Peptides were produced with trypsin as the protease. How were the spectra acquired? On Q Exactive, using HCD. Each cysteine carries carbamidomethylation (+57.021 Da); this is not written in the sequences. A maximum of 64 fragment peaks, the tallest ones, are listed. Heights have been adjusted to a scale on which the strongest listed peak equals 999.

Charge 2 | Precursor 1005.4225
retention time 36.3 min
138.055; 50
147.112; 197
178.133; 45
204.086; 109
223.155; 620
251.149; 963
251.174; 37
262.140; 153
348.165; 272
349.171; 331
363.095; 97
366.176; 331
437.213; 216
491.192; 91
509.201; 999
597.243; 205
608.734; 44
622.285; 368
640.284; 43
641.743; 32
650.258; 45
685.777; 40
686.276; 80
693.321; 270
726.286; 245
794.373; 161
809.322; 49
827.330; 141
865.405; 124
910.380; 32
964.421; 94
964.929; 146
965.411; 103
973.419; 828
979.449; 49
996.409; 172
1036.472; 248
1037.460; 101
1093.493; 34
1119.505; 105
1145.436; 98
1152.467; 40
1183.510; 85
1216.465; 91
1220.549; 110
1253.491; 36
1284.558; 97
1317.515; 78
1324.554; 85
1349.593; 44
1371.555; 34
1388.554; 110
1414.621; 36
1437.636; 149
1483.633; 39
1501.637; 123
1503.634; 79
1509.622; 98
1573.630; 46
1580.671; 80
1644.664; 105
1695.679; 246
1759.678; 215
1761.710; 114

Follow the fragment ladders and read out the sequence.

At charge 2+, a precursor m/z of 1005.4225 gives a neutral mass of 2008.830 Da.

Reading from the C-terminal end, the y series starts at water plus a proton (19.018):
y1 147.112: +128.094 = K
y2 262.140: +115.028 = D
y3 349.171: +87.031 = S
y4 509.201: +160.030 = C(+57.02)
y5 622.285: +113.084 = L/I
y6 693.321: +71.036 = A
y7 794.373: +101.052 = T
y8 865.405: +71.032 = A
y9 979.449: +114.044 = N
y10 1036.472: +57.023 = G
y11 1183.510: +147.038 = M(+15.99)
y12 1284.558: +101.048 = T
y14 1573.630: +289.072 = a gap (could be C(+57.02) + E, in either order)
y15 1644.664: +71.034 = A
y16 1759.678: +115.014 = D
Intact peptide (MH+) less the final y ion: 250.16 = a gap (could be H + L/I, in either order)

We read the b series from the N-terminus, starting from a proton (1.007):
b2 251.149: +250.142 = a gap (could be H + L/I, in either order)
b3 366.176: +115.027 = D
b4 437.213: +71.037 = A
b5 597.243: +160.030 = C(+57.02)
b6 726.286: +129.043 = E
b7 827.330: +101.044 = T
b ion 1145.436: +318.106 = a gap, not read here
b ion 1216.465: +71.029 = A
b ion 1317.515: +101.050 = T
b ion 1388.554: +71.039 = A
b ion 1501.637: +113.083 = L/I

Putting the steps together: {250.142}DACETM[+15.9949]GNATALCSDK. This is not a full sequence. L = Leu or Ile.

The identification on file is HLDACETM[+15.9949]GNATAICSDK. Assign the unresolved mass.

250.142: HL, 250.143 by calculation
Whole peptide: calculated 2008.829 Da, measured 2008.830.

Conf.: 99%
Assignments: 147.11 -> y1, 223.16 -> a2, 251.15 -> b2, 262.14 -> y2, 348.17 -> b3-H2O, 349.17 -> y3, 363.10 -> internal-CSD, 366.18 -> b3, 437.21 -> b4, 491.19 -> y4-H2O, 509.20 -> y4, 597.24 -> b5, 608.73 -> b11++, 622.29 -> y5, 650.26 -> b12-H2O++, 685.78 -> b13-H2O++, 693.32 -> y6, 726.29 -> b6, 794.37 -> y7, 809.32 -> b7-H2O, 827.33 -> b7, 865.41 -> y8, 973.42 -> p-CH4SO++, 979.45 -> y9, 996.41 -> p-H2O++, 1036.47 -> y10, 1119.51 -> y11-CH4SO, 1145.44 -> b10, 1152.47 -> b11-CH4SO, 1183.51 -> y11, 1216.47 -> b11, 1220.55 -> y12-CH4SO, 1284.56 -> y12, 1317.52 -> b12, 1324.55 -> b13-CH4SO, 1349.59 -> y13-CH4SO, 1388.55 -> b13, 1437.64 -> b14-CH4SO, 1483.63 -> b14-H2O, 1501.64 -> b14, 1509.62 -> y14-CH4SO, 1573.63 -> y14, 1580.67 -> y15-CH4SO, 1644.66 -> y15, 1759.68 -> y16